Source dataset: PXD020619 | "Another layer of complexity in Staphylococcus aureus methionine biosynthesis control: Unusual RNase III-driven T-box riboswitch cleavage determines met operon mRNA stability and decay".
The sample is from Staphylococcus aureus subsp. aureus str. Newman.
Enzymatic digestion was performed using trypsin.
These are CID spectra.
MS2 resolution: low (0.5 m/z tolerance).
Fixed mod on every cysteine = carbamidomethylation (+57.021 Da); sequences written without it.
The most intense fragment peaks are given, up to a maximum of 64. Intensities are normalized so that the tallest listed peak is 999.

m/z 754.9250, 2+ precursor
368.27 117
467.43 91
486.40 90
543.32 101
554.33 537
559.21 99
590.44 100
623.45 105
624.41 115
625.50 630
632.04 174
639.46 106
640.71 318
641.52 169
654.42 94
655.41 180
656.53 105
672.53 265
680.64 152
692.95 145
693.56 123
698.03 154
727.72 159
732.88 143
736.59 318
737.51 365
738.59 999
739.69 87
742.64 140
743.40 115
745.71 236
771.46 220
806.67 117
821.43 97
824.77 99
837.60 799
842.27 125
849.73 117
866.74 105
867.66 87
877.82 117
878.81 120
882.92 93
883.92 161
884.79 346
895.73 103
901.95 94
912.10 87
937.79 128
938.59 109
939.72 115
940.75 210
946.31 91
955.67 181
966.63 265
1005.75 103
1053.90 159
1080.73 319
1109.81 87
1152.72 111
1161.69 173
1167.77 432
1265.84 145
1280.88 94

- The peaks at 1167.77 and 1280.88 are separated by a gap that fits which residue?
  The spacing comes out at 113.11. That corresponds to leucine or isoleucine (L/I), residue mass 113.08.

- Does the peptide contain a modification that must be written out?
  Yes, it bears a heavy SILAC label on K15.

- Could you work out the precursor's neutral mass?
  The value is 1507.835 Da, the product of (m/z − 1.00728) and 2.

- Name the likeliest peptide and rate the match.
  * IDISNEVIASVVGGK[Label:13C(6)15N(2)]	near certain, 99%

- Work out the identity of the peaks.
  {"368.27": "y4", "467.43": "y5", "543.32": "b5", "554.33": "y6", "625.50": "y7", "654.42": "b6-H2O", "655.41": "b6-NH3", "672.53": "b6", "738.59": "y8", "739.69": "y8 M+1", "771.46": "b7", "837.60": "y9", "955.67": "b9", "966.63": "y10", "1080.73": "y11", "1167.77": "y12", "1280.88": "y13"}